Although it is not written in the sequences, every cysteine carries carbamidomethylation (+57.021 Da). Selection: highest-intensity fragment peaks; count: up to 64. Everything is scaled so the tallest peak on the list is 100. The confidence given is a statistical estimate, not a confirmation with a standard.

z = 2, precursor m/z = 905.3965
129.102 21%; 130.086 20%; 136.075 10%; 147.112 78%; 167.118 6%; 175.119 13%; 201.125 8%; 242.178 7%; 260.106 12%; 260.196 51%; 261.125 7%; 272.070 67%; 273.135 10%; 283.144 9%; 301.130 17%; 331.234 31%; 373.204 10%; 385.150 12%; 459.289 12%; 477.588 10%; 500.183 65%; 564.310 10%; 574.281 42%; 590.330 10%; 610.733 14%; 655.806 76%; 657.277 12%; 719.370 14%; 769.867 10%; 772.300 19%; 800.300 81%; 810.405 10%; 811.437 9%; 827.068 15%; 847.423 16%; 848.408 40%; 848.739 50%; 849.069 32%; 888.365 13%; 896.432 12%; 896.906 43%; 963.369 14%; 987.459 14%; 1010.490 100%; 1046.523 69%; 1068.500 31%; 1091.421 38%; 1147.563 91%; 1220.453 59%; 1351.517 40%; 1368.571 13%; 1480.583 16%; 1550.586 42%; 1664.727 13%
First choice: [Gln->pyro-Glu]-QCLDYHYQEMQALK 99%
Mods: cyclisation to pyroglutamate on the N-terminus
Formula: C79H116N20O25S2
Precursor mass error: -4.3 ppm
Intensity explained: 69%
Backbone bonds with an ion: 12 of 13
Species: Homo sapiens
Observed mass: 1808.778 Da
Order taken from the database: Q1-C2
Marked peaks: y1-H2O at 129.102, y1-NH3 at 130.086, immonium Y at 136.075, y1 at 147.112, int MQ at 260.106, y2 at 260.196, b2 at 272.070, int YH-CO at 273.135, int YH at 301.130, y3 at 331.234, b3 at 385.150, y4 at 459.289, b4 at 500.183, y9 2+ at 574.281, y5 at 590.330, b9 2+ at 610.733, y10 2+ at 655.806, y6 at 719.370, y12 2+ at 769.867, a6 at 772.300, b6 at 800.300, y7 at 847.423, b7 at 963.369, y8 at 1010.490, b8 at 1091.421, y9 at 1147.563, b9 at 1220.453, b10 at 1351.517, b12 at 1550.586

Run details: Organism(s): Homo sapiens. Sample conditions: strain: K562; treatment: none (nuclear proteome); extract: nuclear extract, FASP digest; method: label-free, SAX fractionation; fraction: SAX pH 5. Proteolysis: trypsin. Fragmentation used: HCD.